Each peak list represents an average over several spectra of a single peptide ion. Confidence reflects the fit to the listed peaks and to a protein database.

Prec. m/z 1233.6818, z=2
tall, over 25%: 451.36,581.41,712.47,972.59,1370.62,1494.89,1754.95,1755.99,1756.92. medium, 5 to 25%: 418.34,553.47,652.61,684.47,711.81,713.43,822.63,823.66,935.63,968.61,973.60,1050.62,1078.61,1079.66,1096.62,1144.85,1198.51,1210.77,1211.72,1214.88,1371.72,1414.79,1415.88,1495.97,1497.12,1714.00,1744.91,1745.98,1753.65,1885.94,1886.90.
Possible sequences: {"[iTRAQ8plex]-LYMPYPSVDQFVSAIK[iTRAQ8plex]": "high"}
Modified residues: an iTRAQ 8-plex tag on the N-terminus and an iTRAQ 8-plex tag on K16; Theoretical neutral mass: 2465.3490 Da; Explained intensity: 72%; Bond coverage: 9 of 15; Protein match: Methionine aminotransferase BCAT4 (BCAT4, Q9LE06); Position in protein: 105-120; Organism: Arabidopsis thaliana; Order taken from the database: P4-Y5, P6-V8, F11-V12, S13-I15
Fragment assignments:
1754.95 y13
1755.99 y13 iso1
712.47 b3
1494.89 y11
581.41 b2
972.59 b5
1370.62 b9
451.36 y1
1096.62 y7
418.34 b1
1495.97 y11 iso1
1744.91 b12
1079.66 y7-NH3
1885.94 b14-NH3 or y14
1745.98 b12 iso1
973.60 b5 iso1
713.43 b3 iso1
1371.72 b9 iso1
968.61 y6
1211.72 y8
684.47 a3
553.47 a2
1078.61 y7-H2O

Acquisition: The sample was sourced from Arabidopsis thaliana. MS/MS fragmentation: CID. Fragment m/z values are accurate only to about 0.5.